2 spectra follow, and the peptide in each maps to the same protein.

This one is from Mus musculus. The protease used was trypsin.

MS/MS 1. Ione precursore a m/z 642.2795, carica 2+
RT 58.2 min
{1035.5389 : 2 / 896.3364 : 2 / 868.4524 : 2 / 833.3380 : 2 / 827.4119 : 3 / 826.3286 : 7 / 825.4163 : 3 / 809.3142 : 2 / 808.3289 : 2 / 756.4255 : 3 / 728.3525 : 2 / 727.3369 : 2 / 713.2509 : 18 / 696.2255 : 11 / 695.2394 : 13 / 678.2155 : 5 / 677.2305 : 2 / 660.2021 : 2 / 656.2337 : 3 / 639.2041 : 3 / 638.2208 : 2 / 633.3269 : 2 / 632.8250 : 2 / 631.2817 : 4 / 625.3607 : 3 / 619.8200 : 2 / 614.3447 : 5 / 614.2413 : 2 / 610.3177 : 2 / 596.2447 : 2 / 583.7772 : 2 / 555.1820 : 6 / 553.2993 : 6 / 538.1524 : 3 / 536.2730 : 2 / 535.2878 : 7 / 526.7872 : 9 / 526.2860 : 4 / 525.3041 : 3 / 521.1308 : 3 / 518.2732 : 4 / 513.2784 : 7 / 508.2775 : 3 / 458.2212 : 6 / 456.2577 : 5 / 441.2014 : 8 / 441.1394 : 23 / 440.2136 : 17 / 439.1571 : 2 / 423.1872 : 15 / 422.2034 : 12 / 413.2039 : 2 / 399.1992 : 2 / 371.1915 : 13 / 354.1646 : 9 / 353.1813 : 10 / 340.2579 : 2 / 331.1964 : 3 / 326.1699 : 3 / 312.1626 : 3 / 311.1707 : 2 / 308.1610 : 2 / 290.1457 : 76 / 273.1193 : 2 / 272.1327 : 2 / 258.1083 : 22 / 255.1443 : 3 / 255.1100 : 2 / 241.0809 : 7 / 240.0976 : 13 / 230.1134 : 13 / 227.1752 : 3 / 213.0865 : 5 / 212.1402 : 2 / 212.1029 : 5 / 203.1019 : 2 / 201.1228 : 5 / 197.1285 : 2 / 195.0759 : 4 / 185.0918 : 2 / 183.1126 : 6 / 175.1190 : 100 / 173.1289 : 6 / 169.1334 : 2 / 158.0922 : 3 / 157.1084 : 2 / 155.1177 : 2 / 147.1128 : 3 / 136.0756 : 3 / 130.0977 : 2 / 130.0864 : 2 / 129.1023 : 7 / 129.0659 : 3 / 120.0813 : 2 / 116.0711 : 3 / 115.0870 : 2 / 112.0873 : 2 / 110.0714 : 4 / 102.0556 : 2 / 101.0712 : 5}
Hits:
- QELSIGTNC(triox)DR (prob. 90%)
Annotation:
* 101.0712 = a1
* 102.0556 = imm(E)
* 112.0873 = imm(R-NH3)
* 157.1084 = y1-H2O
* 158.0922 = y1-NH3
* 173.1289 = internal LS-CO
* 175.1190 = y1
* 183.1126 = internal LS-H2O
* 201.1228 = internal LS
* 230.1134 = a2
* 240.0976 = b2-H2O
* 241.0809 = b2-NH3
* 258.1083 = b2
* 272.1327 = y2-H2O
* 273.1193 = y2-NH3
* 290.1457 = y2
* 353.1813 = b3-H2O
* 354.1646 = b3-NH3
* 371.1915 = b3
* 440.2136 = b4-H2O
* 441.1394 = y3
* 441.2014 = b4-NH3
* 458.2212 = b4
* 538.1524 = y4-NH3
* 553.2993 = b5-H2O
* 555.1820 = y4
* 610.3177 = b6-H2O
* 638.2208 = y5-H2O
* 639.2041 = y5-NH3
* 656.2337 = y5
* 695.2394 = y6-H2O
* 696.2255 = y6-NH3
* 713.2509 = y6
* 808.3289 = y7-H2O
* 809.3142 = y7-NH3
* 825.4163 = b8-H2O
* 826.3286 = y7
* 896.3364 = y8-NH3

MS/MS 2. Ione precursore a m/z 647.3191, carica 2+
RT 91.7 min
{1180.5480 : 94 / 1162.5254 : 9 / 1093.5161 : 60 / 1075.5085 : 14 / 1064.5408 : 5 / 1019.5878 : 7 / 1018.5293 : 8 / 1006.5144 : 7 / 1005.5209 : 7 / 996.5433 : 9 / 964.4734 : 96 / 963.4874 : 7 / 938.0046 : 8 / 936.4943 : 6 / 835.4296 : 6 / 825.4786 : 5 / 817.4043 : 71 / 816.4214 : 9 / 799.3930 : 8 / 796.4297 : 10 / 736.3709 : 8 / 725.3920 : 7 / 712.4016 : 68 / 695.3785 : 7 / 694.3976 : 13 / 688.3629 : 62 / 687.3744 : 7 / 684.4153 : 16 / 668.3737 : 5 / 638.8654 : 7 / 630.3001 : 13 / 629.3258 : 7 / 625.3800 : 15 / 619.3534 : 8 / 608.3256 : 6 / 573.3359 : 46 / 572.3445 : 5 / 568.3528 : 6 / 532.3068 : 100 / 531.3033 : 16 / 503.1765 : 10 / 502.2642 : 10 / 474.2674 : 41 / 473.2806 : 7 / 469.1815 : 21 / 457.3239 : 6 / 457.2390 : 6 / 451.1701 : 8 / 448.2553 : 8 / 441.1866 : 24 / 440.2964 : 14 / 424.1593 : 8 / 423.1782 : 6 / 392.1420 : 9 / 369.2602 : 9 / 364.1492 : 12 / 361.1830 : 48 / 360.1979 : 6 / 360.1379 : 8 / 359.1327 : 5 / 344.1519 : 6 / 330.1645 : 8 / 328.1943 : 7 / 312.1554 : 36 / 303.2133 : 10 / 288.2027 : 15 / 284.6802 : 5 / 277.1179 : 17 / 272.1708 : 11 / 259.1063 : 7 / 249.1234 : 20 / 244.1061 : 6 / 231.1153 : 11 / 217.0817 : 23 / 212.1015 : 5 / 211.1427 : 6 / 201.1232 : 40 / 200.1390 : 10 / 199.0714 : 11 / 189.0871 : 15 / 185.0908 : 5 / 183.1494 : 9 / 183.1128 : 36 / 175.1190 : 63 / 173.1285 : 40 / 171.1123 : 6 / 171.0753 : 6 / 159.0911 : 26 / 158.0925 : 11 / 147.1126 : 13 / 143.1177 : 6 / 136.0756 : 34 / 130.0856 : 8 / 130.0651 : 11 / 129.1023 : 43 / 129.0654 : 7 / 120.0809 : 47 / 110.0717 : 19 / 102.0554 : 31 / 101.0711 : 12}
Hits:
- ISEFEDVIGQ(deam)R (prob. 98%)
Annotation:
* 102.0554 = imm(E)
* 120.0809 = imm(F)
* 143.1177 = internal IG-CO
* 158.0925 = y1-NH3
* 171.1123 = internal IG
* 173.1285 = a2
* 175.1190 = y1
* 183.1128 = b2-H2O
* 189.0871 = internal SE-CO
* 199.0714 = internal SE-H2O
* 201.1232 = b2
* 217.0817 = internal SE
* 249.1234 = internal EF-CO
* 259.1063 = internal EF-H2O
* 277.1179 = internal EF
* 312.1554 = b3-H2O
* 330.1645 = b3
* 361.1830 = y3
* 364.1492 = internal SEF
* 392.1420 = internal FED
* 457.2390 = y4-NH3
* 474.2674 = y4
* 573.3359 = y5
* 688.3629 = y6
* 799.3930 = y7-H2O
* 817.4043 = y7
* 964.4734 = y8
* 1075.5085 = y9-H2O
* 1093.5161 = y9
* 1180.5480 = y10

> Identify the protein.
Meprin A subunit beta (Mep1b, Q61847).

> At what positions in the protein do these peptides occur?
QELSIGTNCDR (137-147), ISEFEDVIGQR (229-239).

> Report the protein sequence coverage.
3%, that is 22 of 704 residues.